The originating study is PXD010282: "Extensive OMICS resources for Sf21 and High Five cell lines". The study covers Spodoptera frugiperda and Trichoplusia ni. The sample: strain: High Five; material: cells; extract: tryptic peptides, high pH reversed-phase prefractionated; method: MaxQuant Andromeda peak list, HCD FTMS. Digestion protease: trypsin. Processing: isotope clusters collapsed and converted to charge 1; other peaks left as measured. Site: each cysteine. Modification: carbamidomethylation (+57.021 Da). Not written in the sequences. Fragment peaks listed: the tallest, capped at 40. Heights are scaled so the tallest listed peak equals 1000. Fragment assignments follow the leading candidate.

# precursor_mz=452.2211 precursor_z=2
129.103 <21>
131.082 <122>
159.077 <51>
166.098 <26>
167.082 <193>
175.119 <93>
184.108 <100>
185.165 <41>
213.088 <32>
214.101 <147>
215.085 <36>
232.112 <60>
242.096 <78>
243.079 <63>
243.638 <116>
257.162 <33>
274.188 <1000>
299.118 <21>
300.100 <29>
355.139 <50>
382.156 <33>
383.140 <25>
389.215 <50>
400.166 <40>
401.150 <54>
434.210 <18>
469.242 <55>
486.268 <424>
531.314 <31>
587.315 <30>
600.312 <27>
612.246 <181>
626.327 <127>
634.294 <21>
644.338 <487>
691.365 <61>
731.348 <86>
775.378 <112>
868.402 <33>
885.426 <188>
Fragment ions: 175.119 (y1) | 274.188 (y2) | 389.215 (y3) | 486.268 (y4) | 243.638 (y4 2+) | 587.315 (y5) | 644.338 (y6) | 775.378 (y7) | 257.162 (y2-NH3) | 469.242 (y4-NH3) | 626.327 (y6-H2O) | 242.096 (b2-H2O) | 243.079 (b2-NH3) | 299.118 (b3-H2O) | 300.100 (b3-NH3) | 400.166 (b4-H2O) | 401.150 (b4-NH3) | 612.246 (b6-H2O) | 232.112 (a2) | 131.082 (internal GT-CO) | 159.077 (internal GT) | 213.088 (internal PD)
Matches:
1. QMGTPDVR 99%
Mods: none; Elemental formula: C36H62N12O13S; Calculated monoisotopic mass: 902.4280 Da; Backbone bonds with an ion: 7 of 7; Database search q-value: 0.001; Measured neutral mass: 902.428 Da; Order not fixed by the main ion series: none